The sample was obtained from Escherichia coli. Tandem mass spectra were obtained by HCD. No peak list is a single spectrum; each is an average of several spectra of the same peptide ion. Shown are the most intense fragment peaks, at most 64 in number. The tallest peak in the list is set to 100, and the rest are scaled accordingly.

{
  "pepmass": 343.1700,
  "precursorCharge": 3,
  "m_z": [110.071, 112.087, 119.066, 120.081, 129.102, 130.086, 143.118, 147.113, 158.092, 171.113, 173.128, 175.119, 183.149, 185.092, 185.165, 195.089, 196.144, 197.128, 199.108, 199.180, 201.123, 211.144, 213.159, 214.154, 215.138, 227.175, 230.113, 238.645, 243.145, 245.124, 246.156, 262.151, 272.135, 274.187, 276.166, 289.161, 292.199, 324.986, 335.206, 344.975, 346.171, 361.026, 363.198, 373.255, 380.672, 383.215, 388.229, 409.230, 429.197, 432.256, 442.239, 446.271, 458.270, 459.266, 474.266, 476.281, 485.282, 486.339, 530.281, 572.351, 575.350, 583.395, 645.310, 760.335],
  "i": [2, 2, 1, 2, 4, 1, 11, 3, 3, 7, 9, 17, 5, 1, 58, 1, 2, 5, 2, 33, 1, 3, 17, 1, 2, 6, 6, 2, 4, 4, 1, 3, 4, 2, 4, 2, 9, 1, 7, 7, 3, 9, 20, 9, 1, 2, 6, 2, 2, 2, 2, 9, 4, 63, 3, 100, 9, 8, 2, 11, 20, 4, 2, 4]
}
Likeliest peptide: AVPDDFHAR (0.90)
Modified residues: none
Bonds covered: 6 of 8
Annotation: {"immonium H": 110.071, "immonium R-NH3": 112.087, "immonium F": 120.081, "a2": 143.118, "y1-NH3": 158.092, "b2": 171.113, "y1": 175.119, "y2": 246.156, "y6²⁺": 380.672, "y3": 383.215, "y7²⁺": 429.197, "y4": 530.281, "y6": 760.335}